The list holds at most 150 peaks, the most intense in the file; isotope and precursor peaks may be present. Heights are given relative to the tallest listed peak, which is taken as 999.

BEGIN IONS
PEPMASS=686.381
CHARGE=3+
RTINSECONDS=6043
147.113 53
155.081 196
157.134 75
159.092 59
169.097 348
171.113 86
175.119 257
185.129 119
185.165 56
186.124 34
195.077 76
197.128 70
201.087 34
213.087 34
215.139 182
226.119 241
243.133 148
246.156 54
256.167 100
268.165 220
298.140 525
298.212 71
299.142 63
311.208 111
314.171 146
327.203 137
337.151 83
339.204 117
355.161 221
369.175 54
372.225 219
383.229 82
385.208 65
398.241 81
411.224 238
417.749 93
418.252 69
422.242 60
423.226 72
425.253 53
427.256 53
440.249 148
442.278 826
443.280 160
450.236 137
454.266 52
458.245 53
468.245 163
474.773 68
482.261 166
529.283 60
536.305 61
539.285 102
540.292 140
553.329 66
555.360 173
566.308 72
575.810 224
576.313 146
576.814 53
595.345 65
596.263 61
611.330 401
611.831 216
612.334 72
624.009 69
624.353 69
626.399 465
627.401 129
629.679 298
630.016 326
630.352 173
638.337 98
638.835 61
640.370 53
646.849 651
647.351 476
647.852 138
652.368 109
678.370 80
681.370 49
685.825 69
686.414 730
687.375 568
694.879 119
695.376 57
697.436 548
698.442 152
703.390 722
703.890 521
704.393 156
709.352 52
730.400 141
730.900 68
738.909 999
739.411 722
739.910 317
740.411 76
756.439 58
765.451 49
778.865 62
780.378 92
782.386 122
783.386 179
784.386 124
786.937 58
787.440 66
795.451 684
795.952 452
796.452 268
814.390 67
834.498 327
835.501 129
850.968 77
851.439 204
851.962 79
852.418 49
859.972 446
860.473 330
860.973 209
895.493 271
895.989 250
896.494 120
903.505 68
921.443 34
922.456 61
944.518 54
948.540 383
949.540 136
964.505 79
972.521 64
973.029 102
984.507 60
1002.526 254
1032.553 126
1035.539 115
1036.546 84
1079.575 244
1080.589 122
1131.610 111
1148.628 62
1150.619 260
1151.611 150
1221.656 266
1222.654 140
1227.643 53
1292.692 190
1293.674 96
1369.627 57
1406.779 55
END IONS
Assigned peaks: 738.909 is y15 2+; 442.278 is y4; 703.390 is y14 2+; 739.411 is y15 2+ 13C; 795.451 is y16 2+; 646.849 is y13 2+; 697.436 is y7; 298.140 is internal PAE; 703.890 is y14 2+ 13C; 647.351 is y13 2+ 13C; 626.399 is y6; 795.952 is y16 2+ 13C; 859.972 is y17 2+; 611.330 is y12 2+; 948.540 is y9; 169.097 is internal PA; 860.473 is y17 2+ 13C; 834.498 is y8; 630.016 is y19 3+ 13C; 739.910 is y15 2+ 13C2; 629.679 is y19 3+; 895.493 is y18 2+; 796.452 is y16 2+ 13C2; 1221.656 is y12; 1150.619 is y11; 175.119 is y1; 895.989 is y18 2+ 13C; 1079.575 is y10; 226.119 is internal GPA; 411.224 is internal PAEL; 575.810 is y11 2+; 355.161 is internal GPAE; 268.165 is b3; 611.831 is y12 2+ 13C; 860.973 is y17 2+ 13C2; 155.081 is internal GP; 1292.692 is y13; 215.139 is internal EL-CO; 555.360 is y5; 630.352 is y19 3+ 13C2; 482.261 is internal PAELA; 468.245 is b5; 443.280 is y4 13C; 704.393 is y14 2+ 13C2; 698.442 is y7 13C; 440.249 is a5; 243.133 is internal EL; 314.171 is internal AEL; 576.313 is y11 2+ 13C; 730.400 is y15-NH3 2+; 540.292 is y10 2+; 1222.654 is y12 13C; 647.852 is y13 2+ 13C2; 327.203 is internal ALAA; 450.236 is b5-H2O; 949.540 is y9 13C; 627.401 is y6 13C; 835.501 is y8 13C; 896.494 is y18 2+ 13C2; 185.129 is internal LA; 694.879 is y14-NH3 2+; 339.204 is b4; 311.208 is a4; 652.368 is b7; 973.029 is y20 2+ 13C; 256.167 is internal ALA; 638.337 is y13-NH3 2+; 417.749 is y8 2+; 171.113 is b2; 850.968 is y17-H2O 2+; 740.411 is y15 2+ 13C3; 157.134 is internal LA-CO; 612.334 is y12 2+ 13C2; 298.212 is internal LAL; 197.128 is internal PV; 418.252 is y8 2+ 13C; 730.900 is y15-NH3 2+ 13C; 474.773 is y9 2+; 787.440 is y16-NH3 2+ 13C; 595.345 is internal PAELAL; 385.208 is internal AELA; 972.521 is y20 2+; 299.142 is internal PAE 13C; 638.835 is y13-NH3 2+ 13C; 786.937 is y16-NH3 2+; 695.376 is y14-NH3 2+ 13C; 246.156 is y2; 427.256 is internal ELAL; 425.253 is y4-NH3; 576.814 is y11 2+ 13C2; 765.451 is b8; 201.087 is internal AE
Proposed sequence: LGPAELALAAAMNHAAIPVAR (near certain, 99%)
Modifications: none; Share of listed intensity explained: 77%; Bonds covered: 19 of 20; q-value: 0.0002; Protein match: Molybdopterin molybdenumtransferase (F7D13_15155, A0ABX6EKE1); Position in protein: 149-169; Measured neutral mass: 2056.121 Da; Order taken from the database: P18-V19

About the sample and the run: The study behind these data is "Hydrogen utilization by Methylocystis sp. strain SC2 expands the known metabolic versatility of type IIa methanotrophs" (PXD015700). The sample material stems from Methylocystis hydrogenophila. Cell pellets lysed by sonication in 2% sodium deoxycholate with TCEP at 95 °C, alkylated with iodoacetamide, digested with LysC and trypsin, SDC removed with TFA, C18 desalted; label-free LC-MS/MS on Q Exactive. Sample conditions: strain: SC2; material: cells. The digesting enzyme was trypsin. Analysis was carried out on Q Exactive.